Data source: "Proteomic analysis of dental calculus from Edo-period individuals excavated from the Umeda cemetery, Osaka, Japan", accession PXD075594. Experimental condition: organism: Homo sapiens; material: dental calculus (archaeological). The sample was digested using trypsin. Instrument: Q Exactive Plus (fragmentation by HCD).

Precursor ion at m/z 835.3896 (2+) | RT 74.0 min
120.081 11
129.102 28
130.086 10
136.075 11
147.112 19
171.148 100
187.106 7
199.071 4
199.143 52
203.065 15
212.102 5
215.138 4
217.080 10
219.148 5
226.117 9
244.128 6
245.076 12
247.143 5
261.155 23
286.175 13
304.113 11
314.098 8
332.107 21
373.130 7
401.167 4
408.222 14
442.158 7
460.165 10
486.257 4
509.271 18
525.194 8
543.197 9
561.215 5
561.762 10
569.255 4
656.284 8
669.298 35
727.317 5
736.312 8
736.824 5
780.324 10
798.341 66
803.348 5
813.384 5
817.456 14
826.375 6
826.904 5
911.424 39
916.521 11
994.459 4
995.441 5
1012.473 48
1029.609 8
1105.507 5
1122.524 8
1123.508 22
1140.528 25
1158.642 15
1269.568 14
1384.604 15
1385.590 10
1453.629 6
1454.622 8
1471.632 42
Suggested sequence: VVSDEQTIEC[+57.0215]TFNK (0.99)
Modifications: carbamidomethylation on C10 | Molecular formula: C70H112N18O27S | Monoisotopic mass: 1668.7665 Da | Error: -1.1 ppm | Precursor neutral mass: 1668.765 Da | Stretches of unproven order: none
Explained peaks:
- 120.08: imm. F
- 129.10: y1-H2O
- 130.09: y1-NH3
- 147.11: y1
- 171.15: a2
- 187.11: internal VS
- 199.14: b2
- 203.07: internal SD
- 215.14: internal TI
- 217.08: internal DE-CO
- 244.13: y2-NH3
- 245.08: internal DE
- 261.16: y2
- 286.18: b3
- 314.10: internal SDE-H2O
- 332.11: internal SDE
- 408.22: y3
- 460.17: internal SDEQ
- 509.27: y4
- 561.76: y9-H2O++
- 669.30: y5
- 727.32: y12-H2O++
- 736.31: y12++
- 780.32: y6-H2O
- 798.34: y6
- 826.38: parent-H2O++
- 911.42: y7
- 994.46: y8-H2O
- 995.44: y8-NH3
- 1012.47: y8
- 1122.52: y9-H2O
- 1123.51: y9-NH3
- 1140.53: y9
- 1269.57: y10
- 1384.60: y11
- 1453.63: y12-H2O
- 1454.62: y12-H2O M+1
- 1471.63: y12